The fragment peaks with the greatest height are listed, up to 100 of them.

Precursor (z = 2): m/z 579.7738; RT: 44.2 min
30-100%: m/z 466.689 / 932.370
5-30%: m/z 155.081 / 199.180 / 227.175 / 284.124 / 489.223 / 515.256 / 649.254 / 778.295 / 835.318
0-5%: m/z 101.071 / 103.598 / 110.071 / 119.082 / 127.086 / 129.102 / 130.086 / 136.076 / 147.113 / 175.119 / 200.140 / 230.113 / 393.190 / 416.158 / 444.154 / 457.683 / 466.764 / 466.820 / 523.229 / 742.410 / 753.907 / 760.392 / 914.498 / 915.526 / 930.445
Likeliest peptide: ILPGEC[Carbamidomethyl]PC[Carbamidomethyl]GR (confident)
Chemical formula: C47H79N15O15S2
Calculated mass: 1157.5321 Da
Precursor error: +0.8 ppm
Bonds covered: 7 of 9
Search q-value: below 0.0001
Stretches of unproven order: P7-G9
Explained peaks: 466.69 -> y(8)^2, 932.37 -> y(8), 835.32 -> y(7), 199.18 -> a(2), 489.22 -> y(4), 649.25 -> y(5), 227.18 -> b(2), 778.30 -> y(6), 284.12 -> int(PGE), 155.08 -> int(PG), 444.15 -> int(PGEC[Carbamidomethyl]), 523.23 -> y(9)^2, 457.68 -> y(8)-H2O^2, 175.12 -> y(1), 127.09 -> int(PG-CO)

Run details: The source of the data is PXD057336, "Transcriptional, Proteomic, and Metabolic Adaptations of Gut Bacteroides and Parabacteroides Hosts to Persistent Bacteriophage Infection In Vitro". Proteolytic enzyme: trypsin. Acquisition: HCD on Orbitrap Exploris 480.